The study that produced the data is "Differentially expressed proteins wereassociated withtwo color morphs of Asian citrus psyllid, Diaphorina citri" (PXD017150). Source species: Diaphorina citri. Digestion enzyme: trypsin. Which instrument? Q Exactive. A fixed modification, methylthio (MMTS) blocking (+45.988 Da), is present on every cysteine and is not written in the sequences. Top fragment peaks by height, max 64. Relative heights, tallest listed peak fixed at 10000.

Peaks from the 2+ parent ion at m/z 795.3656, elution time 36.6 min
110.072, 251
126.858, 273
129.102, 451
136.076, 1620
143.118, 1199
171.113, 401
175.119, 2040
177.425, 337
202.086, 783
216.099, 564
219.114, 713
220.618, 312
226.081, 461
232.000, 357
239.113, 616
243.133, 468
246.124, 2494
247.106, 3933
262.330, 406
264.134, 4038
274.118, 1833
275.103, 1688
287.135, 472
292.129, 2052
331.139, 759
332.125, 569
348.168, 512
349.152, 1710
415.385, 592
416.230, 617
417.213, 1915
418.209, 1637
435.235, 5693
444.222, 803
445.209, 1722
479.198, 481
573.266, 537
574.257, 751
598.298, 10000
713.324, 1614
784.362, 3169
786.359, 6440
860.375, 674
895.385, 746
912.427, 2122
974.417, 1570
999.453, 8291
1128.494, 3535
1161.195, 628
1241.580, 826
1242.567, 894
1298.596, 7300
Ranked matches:
1. QYGLESQADYPYR: 99%
Mods: none | Molecular formula: C71H100N18O24 | Error: +0.5 ppm | Share of listed intensity explained: 80% | Bonds covered: 10 of 12 | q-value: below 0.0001 | Measured neutral mass: 1588.717 Da
Fragment matches: y1 175.119 | y3 435.235 | y4 598.298 | y5 713.324 | y6 784.362 | y7 912.427 | y8 999.453 | y9 1128.494 | y10 1241.580 | y11 1298.596 | b2 292.129 | b3 349.152 | y3-NH3 418.209 | b2-H2O 274.118 | b2-NH3 275.103 | b3-H2O 331.139 | b3-NH3 332.125 | b4-H2O 444.222 | b4-NH3 445.209 | b5-H2O 573.266 | b8-NH3 860.375 | b9-H2O 974.417 | a2 264.134 | precursor-H2O++ 786.359 | internal GL-CO 143.118 | internal GL 171.113 | internal SQ 216.099 | internal LE 243.133 | internal SQA 287.135 | Y immonium 136.076